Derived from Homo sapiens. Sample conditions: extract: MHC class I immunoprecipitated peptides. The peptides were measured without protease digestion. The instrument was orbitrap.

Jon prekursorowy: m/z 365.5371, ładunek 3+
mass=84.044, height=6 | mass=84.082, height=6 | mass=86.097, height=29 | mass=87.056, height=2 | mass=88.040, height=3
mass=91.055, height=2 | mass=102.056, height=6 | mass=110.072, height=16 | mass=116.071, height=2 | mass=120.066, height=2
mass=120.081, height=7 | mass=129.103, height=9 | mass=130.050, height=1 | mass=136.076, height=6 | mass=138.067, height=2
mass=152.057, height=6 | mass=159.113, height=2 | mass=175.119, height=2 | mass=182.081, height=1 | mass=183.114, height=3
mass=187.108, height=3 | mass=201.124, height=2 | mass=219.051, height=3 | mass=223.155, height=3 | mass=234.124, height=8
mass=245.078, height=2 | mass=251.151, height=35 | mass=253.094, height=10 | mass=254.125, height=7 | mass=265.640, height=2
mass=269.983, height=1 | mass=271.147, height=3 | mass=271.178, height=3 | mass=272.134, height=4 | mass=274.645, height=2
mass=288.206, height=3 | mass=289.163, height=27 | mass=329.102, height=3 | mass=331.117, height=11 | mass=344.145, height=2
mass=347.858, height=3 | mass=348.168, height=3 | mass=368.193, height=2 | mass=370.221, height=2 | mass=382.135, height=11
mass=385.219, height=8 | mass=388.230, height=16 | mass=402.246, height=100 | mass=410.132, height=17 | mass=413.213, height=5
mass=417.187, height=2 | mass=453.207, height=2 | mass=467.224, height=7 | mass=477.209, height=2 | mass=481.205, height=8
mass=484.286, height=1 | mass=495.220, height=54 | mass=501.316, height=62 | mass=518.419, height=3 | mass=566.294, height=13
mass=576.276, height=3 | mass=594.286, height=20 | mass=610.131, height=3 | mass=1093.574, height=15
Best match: IHDEVVNRL
Est. probability: 99%
Modifications: none
Calculated monoisotopic mass: 1093.5880 Da
Matched intensity: 68%
Measured neutral mass: 1093.589 Da
Ions assigned: E-18 immonium (84.044), L/I immonium (86.097), N immonium (87.056), D immonium (88.040), E immonium (102.056), H immonium (110.072), a2 (223.155), int(DE) (245.078), b2 (251.151), int(HD) (253.094), y2-17 (271.178), y2 (288.206), int(DEV) (344.145), b3-18 (348.168), int(VNR) (370.221), int(HDE) (382.135), y3-17 (385.219), y3 (402.246), a4 (467.224), b4-18 (477.209), int(HDEV) (481.205), y4-17 (484.286), b4 (495.220), y4 (501.316), a5 (566.294), b5-18 (576.276), b5 (594.286)